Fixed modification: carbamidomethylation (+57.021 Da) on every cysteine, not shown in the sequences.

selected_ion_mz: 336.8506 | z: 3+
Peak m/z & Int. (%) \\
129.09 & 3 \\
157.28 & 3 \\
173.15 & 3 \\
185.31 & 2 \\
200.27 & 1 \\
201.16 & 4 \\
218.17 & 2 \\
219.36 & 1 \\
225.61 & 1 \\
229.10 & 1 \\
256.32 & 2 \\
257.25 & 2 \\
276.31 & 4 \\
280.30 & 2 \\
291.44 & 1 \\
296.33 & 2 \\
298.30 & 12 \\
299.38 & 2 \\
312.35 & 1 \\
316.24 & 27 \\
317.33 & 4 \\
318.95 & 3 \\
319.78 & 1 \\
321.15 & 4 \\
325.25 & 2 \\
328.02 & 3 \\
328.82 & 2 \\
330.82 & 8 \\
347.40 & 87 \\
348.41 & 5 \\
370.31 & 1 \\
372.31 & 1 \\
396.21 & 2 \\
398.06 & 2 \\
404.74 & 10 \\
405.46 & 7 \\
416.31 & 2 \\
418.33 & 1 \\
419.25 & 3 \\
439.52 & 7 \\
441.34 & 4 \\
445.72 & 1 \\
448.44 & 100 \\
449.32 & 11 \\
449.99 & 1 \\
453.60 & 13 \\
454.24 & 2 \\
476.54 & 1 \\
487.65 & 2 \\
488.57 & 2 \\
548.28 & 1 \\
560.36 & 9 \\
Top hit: LSDFKEAAK [high]
Mods: none
Chemical formula: C45H73N11O15
Calculated monoisotopic mass: 1007.5288 Da
Precursor mass error: +1.2 ppm
Intensity explained: 64%
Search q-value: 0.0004
Measured neutral mass: 1007.530 Da
Order not shown by the fragments: F4-K9
Marked peaks:
347.40  y6^2
404.74  y7^2
448.44  y8^2
316.24  b3
129.09  y1-18
298.30  b3-18
173.15  a2

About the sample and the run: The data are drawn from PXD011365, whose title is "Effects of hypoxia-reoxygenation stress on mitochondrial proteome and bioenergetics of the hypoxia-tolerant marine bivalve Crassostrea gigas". The sample derives from Magallana gigas. Conditions of this sample: material: gill mitochondria; extract: phosphoprotein-enriched mitochondrial proteins. Cleaved with trypsin. Fragment tolerance: 0.5 m/z.